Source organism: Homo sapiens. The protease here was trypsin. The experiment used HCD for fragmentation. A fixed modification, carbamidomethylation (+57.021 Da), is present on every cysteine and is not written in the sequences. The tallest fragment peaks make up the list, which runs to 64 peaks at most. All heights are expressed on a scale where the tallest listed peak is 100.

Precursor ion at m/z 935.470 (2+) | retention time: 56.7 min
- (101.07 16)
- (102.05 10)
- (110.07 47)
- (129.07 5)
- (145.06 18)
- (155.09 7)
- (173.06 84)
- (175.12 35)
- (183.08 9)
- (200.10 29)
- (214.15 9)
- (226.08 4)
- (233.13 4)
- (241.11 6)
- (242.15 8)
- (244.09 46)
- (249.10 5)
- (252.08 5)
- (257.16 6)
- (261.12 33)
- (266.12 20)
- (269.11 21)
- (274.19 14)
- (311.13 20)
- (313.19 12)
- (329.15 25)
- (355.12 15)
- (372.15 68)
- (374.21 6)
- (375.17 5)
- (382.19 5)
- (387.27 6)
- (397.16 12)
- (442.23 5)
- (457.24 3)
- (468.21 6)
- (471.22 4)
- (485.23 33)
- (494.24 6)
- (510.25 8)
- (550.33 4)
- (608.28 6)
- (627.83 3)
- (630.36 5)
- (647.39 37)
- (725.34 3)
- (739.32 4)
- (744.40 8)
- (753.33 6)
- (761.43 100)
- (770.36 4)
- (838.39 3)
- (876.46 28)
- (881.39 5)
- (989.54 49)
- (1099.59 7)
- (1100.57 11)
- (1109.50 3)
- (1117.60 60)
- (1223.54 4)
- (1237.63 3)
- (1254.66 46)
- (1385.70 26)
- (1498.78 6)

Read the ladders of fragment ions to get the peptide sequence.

Precursor m/z 935.470 at 2+ works out to 1868.925 Da neutral mass.

y series (read from the C-terminus; start 19.018, water plus a proton):
y1 175.12: +156.10 = R
y2 274.19: +99.07 = V
y3 387.27: +113.08 = L/I
y4 550.33: +163.06 = Y
y5 647.39: +97.06 = P
y6 761.43: +114.04 = N
y7 876.46: +115.03 = D
y8 989.54: +113.08 = L/I
y9 1117.60: +128.06 = Q
y10 1254.66: +137.06 = H
y11 1385.70: +131.04 = M
y12 1498.78: +113.08 = L/I
How far from the last y ion to MH+? 371.15 = unidentified residues

b series, read from the N-terminus, starting from a proton (1.007):
b? 173.06: +172.05 = a mass that would fit D + G
b? 244.09: +71.03 = A
b? 372.15: +128.06 = Q
b? 485.23: +113.08 = L/I
b? 753.33: +268.10 = a mass that would fit H + M
b? 881.39: +128.06 = Q
b? 1109.50: +228.11 = a mass that would fit D + L/I, or E + V, or M + P
b? 1223.54: +114.04 = N

These steps get as far as <172.05>AQLMHQLDNPYLVR, leaving the gaps open. Mass does not tell L from I, so L stands for either.

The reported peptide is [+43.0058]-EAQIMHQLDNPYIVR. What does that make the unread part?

172.05 = [+43.0058]-E (calculated 172.048)
Peptide mass: 1868.920 Da (calculated).

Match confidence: near certain, 99%
Fragment assignments: y1 = 175.12, y2 = 274.19, y3 = 387.27, y4 = 550.33, y5 = 647.39, y6 = 761.43, y7 = 876.46, y8 = 989.54, y9 = 1117.60, y10 = 1254.66, y10(2+) = 627.83, y11 = 1385.70, y12 = 1498.78, b1 = 173.06, b2 = 244.09, b3 = 372.15, b4 = 485.23, b6 = 753.33, b7 = 881.39, b9 = 1109.50, b10 = 1223.54, y2-17 = 257.16, y5-17 = 630.36, y6-17 = 744.40, y9-18 = 1099.59, y9-17 = 1100.57, y10-17 = 1237.63, b2-18 = 226.08, b3-17 = 355.12, b4-17 = 468.21, a1 = 145.06, a4 = 457.24, a6 = 725.34, int AQ = 200.10, int QI-28 = 214.15, int MH-28 = 241.11, int QI = 242.15, int HQ = 266.12, int MH = 269.11, int AQI = 313.19, int PYI = 374.21, int NPY = 375.17, int IMH = 382.19, int MHQ = 397.16, int QLDN = 471.22, int HQLD = 494.24, int QIMH = 510.25, imm. Q = 101.07, imm. E = 102.05, imm. H = 110.07